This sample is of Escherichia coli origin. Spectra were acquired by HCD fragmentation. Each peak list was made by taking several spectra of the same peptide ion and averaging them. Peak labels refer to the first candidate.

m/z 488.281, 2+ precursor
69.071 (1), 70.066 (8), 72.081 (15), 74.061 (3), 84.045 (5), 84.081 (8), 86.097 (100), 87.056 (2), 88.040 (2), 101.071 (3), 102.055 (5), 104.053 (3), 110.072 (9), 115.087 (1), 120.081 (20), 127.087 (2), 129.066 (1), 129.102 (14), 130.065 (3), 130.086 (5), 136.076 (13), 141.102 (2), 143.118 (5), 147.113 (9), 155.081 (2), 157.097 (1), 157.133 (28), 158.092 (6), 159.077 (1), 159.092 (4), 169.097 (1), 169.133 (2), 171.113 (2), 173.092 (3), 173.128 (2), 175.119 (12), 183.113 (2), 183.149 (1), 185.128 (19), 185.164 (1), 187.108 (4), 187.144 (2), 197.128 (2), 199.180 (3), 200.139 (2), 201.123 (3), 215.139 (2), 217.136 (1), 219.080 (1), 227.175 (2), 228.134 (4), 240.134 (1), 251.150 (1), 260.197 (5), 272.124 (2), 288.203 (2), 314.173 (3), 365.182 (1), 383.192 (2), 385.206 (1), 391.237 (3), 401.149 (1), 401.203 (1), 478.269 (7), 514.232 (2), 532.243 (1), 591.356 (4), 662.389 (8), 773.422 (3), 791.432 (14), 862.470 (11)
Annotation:
* 147.113 = y_1 +K
* 260.197 = y_2 +L
* 391.237 = y_3 +M
* 478.269 = y_4 +S
* 591.356 = y_5 +L
* 662.389 = y_6 +A
* 791.432 = y_7 +E
* 862.470 = y_8 +A
* 185.128 = b_2 +LA
* 314.173 = b_3 +E
* 385.206 = b_4 +A
* 129.102 = y_1-H2O
* 130.086 = y_1-NH3
* 773.422 = y_7-H2O
* 157.133 = a_2
* 173.128 = internal-LS-CO
* 183.113 = internal-LS-H2O
* 201.123 = internal-LS
* 219.080 = internal-SM
* 272.124 = internal-AEA
* 401.203 = internal-EALS
* 84.045 = imm(E-H2O)
* 84.081 = imm(K-NH3)
* 86.097 = imm(L/I)
* 102.055 = imm(E)
* 104.053 = imm(M)
Best match: LAEALSMLK (99%)
Formula: C43H78N10O13S
Calculated mass: 974.5471 Da
Explained intensity: 62%
Cleavages seen: 8 of 8
Protein: DNA polymerase III subunit tau (dnaX, P06710)
Residues: 572-580
Taxon: Escherichia coli